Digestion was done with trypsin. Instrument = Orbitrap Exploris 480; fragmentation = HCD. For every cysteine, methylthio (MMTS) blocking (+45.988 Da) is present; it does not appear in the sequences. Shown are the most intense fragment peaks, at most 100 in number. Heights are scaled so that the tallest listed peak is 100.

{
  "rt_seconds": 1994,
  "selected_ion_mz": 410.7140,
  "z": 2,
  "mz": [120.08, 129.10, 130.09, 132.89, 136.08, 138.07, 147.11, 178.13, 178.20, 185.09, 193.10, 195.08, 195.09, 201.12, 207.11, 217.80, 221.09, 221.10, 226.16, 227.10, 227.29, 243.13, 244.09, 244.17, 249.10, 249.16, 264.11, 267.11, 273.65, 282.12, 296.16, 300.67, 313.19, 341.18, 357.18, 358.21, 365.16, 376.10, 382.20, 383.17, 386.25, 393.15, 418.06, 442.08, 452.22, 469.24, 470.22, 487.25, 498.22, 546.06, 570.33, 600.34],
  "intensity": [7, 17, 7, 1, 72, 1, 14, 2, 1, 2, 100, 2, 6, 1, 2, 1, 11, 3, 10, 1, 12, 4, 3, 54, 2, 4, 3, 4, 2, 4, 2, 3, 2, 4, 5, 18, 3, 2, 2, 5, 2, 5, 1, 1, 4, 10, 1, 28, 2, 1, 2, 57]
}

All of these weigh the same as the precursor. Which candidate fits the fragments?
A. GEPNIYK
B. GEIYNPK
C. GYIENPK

Candidate C, GYIENPK.

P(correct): 98%
Labelled peaks:
- 193.10: a2
- 136.08: imm. Y
- 600.34: y5
- 244.17: y2
- 487.25: y4
- 358.21: y3
- 129.10: y1-H2O
- 147.11: y1
- 221.09: b2
- 469.24: y4-H2O
- 226.16: y2-H2O
- 130.09: y1-NH3
- 357.18: IEN internal
- 341.18: y3-NH3
- 243.13: IE internal
- 300.67: y5++
- 244.09: EN internal
- 382.20: y6++
- 470.22: y4-NH3